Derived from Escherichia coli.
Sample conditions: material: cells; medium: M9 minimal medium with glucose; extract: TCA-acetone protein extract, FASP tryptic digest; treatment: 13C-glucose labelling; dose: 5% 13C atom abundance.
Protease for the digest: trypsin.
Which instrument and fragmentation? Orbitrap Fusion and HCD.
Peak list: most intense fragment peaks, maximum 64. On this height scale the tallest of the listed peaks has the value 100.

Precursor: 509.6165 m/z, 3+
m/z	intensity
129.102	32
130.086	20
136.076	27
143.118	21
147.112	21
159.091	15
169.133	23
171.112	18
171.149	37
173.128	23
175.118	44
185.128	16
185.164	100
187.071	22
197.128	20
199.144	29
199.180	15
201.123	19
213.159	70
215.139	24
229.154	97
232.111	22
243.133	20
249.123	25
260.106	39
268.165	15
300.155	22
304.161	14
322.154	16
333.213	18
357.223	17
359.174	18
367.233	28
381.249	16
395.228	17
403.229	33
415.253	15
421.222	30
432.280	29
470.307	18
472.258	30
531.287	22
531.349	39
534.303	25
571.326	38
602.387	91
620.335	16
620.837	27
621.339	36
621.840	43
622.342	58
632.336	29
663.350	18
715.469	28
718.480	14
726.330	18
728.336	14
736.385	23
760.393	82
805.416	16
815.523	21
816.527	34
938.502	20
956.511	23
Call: VLVC[+57.0215]VPVGATQVER
Match probability: 99%
PTMs: carbamidomethylation on C4
Calculated monoisotopic mass: 1525.8286 Da
Precursor mass error: -0.6 ppm
Intensity explained: 28%
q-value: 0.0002
Protein match: Cell shape-determining protein MreB (mreB, P0A9X4)
Residues: 110-123
Organism: Escherichia coli
Neutral mass: 1525.828 Da
Order taken from the database: V1-L2, V3-C4, P6-V7, G8-A9
Identified fragments:
175.118,y1
304.161,y2
403.229,y3
531.287,y4
632.336,y5
760.393,y7
956.511,y9
213.159,b2
472.258,b4
571.326,b5
938.502,y9-18
185.164,a2
359.174,int. VC[+57.0215]V